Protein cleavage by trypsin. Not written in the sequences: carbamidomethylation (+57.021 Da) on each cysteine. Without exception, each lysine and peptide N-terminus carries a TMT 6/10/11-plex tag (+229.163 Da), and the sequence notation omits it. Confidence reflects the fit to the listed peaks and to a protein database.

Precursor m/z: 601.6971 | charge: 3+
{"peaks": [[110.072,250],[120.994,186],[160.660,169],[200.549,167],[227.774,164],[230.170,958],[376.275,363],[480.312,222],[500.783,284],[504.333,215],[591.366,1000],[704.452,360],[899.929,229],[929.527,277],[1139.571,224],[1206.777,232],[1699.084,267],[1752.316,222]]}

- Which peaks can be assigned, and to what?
  376.28 y1 +K
504.33 y2 +Q
591.37 y3 +S
704.45 y4 +L
929.53 b6
500.78 b7^2 +A
230.17 whole tag

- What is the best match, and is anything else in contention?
  RVSEVEAVLSQK - very strong, 99%

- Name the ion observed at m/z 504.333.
  mz=504.333; ion=y2; description=the last 2 residues (QK), charge 1+

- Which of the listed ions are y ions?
  y1, y2, y3 and y4.

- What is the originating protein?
  Citron Rho-interacting kinase (CIT, O14578), residues 478 to 489.

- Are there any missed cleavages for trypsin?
  1 (after R1).